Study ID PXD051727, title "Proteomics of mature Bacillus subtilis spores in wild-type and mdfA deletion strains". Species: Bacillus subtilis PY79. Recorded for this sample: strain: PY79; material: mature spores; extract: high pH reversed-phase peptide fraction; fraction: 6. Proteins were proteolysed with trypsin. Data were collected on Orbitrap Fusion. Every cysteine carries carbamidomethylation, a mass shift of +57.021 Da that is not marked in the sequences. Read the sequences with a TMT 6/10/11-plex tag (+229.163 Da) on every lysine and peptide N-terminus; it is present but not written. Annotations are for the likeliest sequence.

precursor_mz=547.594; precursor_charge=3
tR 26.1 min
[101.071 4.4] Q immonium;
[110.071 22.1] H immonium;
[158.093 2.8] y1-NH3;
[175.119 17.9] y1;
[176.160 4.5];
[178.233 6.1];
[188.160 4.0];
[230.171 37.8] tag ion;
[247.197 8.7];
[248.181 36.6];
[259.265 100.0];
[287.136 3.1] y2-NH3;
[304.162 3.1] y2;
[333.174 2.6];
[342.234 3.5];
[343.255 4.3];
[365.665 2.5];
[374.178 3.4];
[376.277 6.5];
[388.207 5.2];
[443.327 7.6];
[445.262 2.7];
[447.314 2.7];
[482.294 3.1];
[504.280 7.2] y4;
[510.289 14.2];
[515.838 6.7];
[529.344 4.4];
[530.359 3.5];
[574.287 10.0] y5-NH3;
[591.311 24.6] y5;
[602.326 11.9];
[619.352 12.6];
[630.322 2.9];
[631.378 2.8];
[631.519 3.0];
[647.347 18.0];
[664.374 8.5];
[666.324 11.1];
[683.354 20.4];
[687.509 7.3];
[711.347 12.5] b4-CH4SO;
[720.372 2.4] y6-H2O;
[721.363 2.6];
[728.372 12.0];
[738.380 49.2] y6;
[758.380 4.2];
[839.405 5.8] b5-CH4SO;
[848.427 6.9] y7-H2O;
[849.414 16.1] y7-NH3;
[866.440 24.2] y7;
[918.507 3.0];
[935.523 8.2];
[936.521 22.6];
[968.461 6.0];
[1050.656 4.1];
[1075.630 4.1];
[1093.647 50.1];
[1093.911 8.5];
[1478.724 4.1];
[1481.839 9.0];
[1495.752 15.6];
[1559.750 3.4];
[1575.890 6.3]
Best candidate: M[Oxidation]M[Oxidation]NHQFSSLER (very strong)
Modified residues: oxidation on M1 and oxidation on M2
Theoretical neutral mass: 1639.7650 Da
Matched intensity: 34%
Species: Bacillus subtilis
Order taken from the database: M1-H4, S8-L9